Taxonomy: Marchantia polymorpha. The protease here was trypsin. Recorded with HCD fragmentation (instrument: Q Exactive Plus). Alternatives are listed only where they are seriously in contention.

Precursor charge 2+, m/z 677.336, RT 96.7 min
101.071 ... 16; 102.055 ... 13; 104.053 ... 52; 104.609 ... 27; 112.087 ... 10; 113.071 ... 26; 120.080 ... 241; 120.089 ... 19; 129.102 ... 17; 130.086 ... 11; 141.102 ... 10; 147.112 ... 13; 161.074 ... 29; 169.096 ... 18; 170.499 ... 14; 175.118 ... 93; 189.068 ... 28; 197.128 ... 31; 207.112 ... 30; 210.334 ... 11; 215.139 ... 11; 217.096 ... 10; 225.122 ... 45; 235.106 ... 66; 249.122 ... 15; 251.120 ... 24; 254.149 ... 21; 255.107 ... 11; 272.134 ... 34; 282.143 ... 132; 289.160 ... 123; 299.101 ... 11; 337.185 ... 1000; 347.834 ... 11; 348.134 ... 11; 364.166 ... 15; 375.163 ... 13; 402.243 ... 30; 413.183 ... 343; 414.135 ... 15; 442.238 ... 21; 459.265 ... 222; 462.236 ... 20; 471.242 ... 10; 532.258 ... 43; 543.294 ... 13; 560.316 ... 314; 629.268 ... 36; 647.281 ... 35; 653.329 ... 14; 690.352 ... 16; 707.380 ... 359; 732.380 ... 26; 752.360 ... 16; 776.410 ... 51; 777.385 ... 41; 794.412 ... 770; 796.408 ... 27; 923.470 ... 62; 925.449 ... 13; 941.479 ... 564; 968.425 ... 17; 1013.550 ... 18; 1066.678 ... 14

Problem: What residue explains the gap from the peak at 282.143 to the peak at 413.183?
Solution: The distance between the peaks is 131.040, which fits the residue mass of methionine (M), 131.040.

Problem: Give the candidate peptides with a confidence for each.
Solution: (pyro)-QIGMFSFTGLNR
Assignment confidence: near certain, 99%

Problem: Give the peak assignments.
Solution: y7 = 794.412, y8 = 941.479, y6 = 707.380, b4 = 413.183, y5 = 560.316, imm. F = 120.080, y4 = 459.265, b3 = 282.143, y2 = 289.160, y1 = 175.118, internal-FS = 235.106, y8-H2O = 923.470, imm. M = 104.053, b2 = 225.122, y7-NH3 = 777.385, b6-H2O = 629.268, b6 = 647.281, y2-NH3 = 272.134, a2 = 197.128, y3 = 402.243, b2-H2O = 207.112, internal-GM-CO = 161.074, internal-GM = 189.068, y4-NH3 = 442.238, a3 = 254.149, y8-H2O++ = 462.236, imm. Q = 101.071, y6-NH3 = 690.352, internal-FT = 249.122, y8++ = 471.242, internal-FS-H2O = 217.096, imm. R-NH3 = 112.087

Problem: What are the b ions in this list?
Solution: b2, b3, b4 and b6.